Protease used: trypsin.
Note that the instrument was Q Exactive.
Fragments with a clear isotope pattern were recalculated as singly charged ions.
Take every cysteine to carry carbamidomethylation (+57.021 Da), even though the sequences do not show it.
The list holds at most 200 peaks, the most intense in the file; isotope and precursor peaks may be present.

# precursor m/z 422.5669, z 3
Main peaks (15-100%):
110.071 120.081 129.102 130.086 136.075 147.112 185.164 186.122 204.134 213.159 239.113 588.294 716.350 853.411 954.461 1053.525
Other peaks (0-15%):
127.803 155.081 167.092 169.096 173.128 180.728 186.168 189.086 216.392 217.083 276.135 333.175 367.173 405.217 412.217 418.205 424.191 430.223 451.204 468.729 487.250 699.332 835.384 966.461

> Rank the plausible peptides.
VLVTHQTGPEGK, very high

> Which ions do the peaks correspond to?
[(147.112, "y1"), (204.134, "y2"), (333.175, "y3"), (167.092, "y3²⁺"), (430.223, "y4"), (487.250, "y5"), (588.294, "y6"), (716.350, "y7"), (853.411, "y8"), (954.461, "y9"), (1053.525, "y10"), (213.159, "b2"), (129.102, "y1-H2O"), (130.086, "y1-NH3"), (186.122, "y2-H2O"), (412.217, "y4-H2O"), (699.332, "y7-NH3"), (418.205, "y8-H2O²⁺"), (468.729, "y9-H2O²⁺"), (185.164, "a2"), (155.081, "GP internal"), (239.113, "TH internal"), (367.173, "THQ internal"), (424.191, "HQTG internal"), (110.071, "Imm-H"), (186.168, "a2 iso1")]

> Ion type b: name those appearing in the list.
b2.

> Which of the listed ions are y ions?
y1, y2, y3, y4, y5, y6, y7, y8, y9 and y10.